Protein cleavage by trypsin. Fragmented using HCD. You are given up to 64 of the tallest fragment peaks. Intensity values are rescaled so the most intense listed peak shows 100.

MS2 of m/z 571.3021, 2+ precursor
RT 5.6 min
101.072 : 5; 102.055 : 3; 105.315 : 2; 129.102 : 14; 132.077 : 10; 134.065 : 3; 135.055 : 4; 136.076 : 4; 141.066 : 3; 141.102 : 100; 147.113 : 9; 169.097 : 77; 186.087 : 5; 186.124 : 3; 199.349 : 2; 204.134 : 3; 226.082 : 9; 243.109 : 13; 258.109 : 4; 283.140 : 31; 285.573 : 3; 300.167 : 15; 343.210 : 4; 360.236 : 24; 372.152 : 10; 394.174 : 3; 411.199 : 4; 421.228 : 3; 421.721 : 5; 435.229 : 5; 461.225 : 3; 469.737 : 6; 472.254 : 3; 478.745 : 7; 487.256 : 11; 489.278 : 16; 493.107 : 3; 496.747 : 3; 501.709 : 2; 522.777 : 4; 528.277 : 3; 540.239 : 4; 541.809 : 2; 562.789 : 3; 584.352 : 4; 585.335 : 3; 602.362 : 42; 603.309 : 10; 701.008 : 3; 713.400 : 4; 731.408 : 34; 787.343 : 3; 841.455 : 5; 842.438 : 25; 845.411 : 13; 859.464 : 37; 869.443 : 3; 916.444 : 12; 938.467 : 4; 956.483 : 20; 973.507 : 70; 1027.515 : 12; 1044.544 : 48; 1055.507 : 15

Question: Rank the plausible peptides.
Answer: PANQEIERGK, 99%

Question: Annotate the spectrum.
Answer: {"147.113": "y1 +K", "204.134": "y2 +G", "360.236": "y3 +R", "489.278": "y4 +E", "602.362": "y5 +I", "731.408": "y6 +E", "859.464": "y7 +Q", "973.507": "y8 +N", "487.256": "y8²⁺", "1044.544": "y9 +A", "522.777": "y9²⁺", "169.097": "b2 +PA", "283.140": "b3 +N", "411.199": "b4 +Q", "540.239": "b5 +E", "938.467": "b8 +IER", "469.737": "b8²⁺", "129.102": "y1-H2O", "186.124": "y2-H2O", "343.210": "y3-NH3", "472.254": "y4-NH3", "584.352": "y5-H2O", "585.335": "y5-NH3", "713.400": "y6-H2O", "841.455": "y7-H2O", "842.438": "y7-NH3", "421.228": "y7-H2O²⁺", "421.721": "y7-NH3²⁺", "956.483": "y8-NH3", "478.745": "y8-NH3²⁺", "1027.515": "y9-NH3", "394.174": "b4-NH3", "461.225": "b8-NH3²⁺", "141.102": "a2", "562.789": "prec-NH3²⁺", "186.087": "int. AN", "243.109": "int. NQ", "258.109": "int. QE", "372.152": "int. NQE", "528.277": "int. EIER", "101.072": "immonium Q", "102.055": "immonium E"}

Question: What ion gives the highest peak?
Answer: m/z 141.102 corresponds to a2, i.e. the first 2 residues (PA), charge 1+, minus CO.

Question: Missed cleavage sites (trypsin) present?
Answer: The peptide has 1, after R8.

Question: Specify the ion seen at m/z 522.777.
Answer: That's y9²⁺ at m/z 522.777, in other words the last 9 residues (ANQEIERGK), charge 2+.